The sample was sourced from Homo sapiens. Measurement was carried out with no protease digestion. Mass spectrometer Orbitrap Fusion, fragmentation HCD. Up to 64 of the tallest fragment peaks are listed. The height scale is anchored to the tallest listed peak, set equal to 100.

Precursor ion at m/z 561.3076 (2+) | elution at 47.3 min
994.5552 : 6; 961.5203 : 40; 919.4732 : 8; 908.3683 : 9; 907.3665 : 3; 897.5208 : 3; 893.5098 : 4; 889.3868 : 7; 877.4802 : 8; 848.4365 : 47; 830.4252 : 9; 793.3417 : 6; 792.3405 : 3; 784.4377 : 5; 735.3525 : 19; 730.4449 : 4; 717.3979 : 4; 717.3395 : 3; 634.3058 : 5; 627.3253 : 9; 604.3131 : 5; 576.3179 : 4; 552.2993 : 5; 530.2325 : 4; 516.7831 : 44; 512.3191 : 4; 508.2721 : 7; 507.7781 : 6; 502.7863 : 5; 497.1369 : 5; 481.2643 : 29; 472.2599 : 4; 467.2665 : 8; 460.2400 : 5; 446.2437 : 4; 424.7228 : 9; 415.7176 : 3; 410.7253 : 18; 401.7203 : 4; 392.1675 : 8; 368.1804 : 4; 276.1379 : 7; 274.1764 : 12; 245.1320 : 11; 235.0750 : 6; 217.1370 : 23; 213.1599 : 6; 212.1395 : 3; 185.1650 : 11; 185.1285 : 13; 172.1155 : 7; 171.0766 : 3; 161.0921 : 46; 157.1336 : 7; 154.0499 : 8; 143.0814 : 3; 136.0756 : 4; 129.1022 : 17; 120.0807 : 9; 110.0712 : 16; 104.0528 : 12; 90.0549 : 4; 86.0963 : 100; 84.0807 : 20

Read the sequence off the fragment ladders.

With m/z 561.3076 and charge 2+, the precursor has a neutral mass of 1120.601 Da.

In the y series, reading runs from the C-terminus and begins at water plus a proton (19.018):
y1 90.0549: +71.0371 = A
y2 161.0921: +71.0372 = A
y3 274.1764: +113.0843 = L/I
y? 730.4449: +456.2685 = residues left unassigned
y? 877.4802: +147.0353 = M(+15.99)
MH+ exceeds the last y ion by 244.13, corresponding to tentatively F + P, or L/I + M, order unknown

The b series is read from the N-terminus and starts from a proton (1.007):
b2 245.1320: +244.1247 = tentatively F + P, or L/I + M, order unknown
b3 392.1675: +147.0355 = M(+15.99)
b5 634.3058: +242.1383 = tentatively E + L/I, or K + N, order unknown
b6 735.3525: +101.0467 = T
b7 848.4365: +113.0840 = L/I
b8 961.5203: +113.0838 = L/I
Last b -> MH+ - H2O (whole peptide): 142.08 = a mass that would fit A + A

So far the sequence reads [244.1247]M[+15.9949][242.1383]TLLAA, with masses in place of the unread parts. Read L as L or I.

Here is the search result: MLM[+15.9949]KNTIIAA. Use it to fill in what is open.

Gap 244.1247 -> ML (244.125)
Gap 242.1383 -> KN (242.138)
Total: 1120.598 Da calculated, 1120.601 Da from the precursor.

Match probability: 99%
Peak annotations:
mz,ion
84.0807,Imm-K-NH3
86.0963,Imm-L/I
90.0549,y1
104.0528,Imm-M
143.0814,y2-H2O
157.1336,internal IA-CO
161.0921,y2
185.1285,internal IA
217.1370,a2
245.1320,b2
274.1764,y3
276.1379,internal M[+15.9949]K
368.1804,b6^2+
392.1675,b3
415.7176,b7-H2O^2+
424.7228,b7^2+
472.2599,b8-H2O^2+
481.2643,b8^2+
507.7781,b9-H2O^2+
508.2721,b9-NH3^2+
516.7831,b9^2+
552.2993,parent-H2O^2+
634.3058,b5
717.3395,b6-H2O
730.4449,y7
735.3525,b6
784.4377,b7-CH4SO
830.4252,b7-H2O
848.4365,b7
877.4802,y8
897.5208,b8-CH4SO
961.5203,b8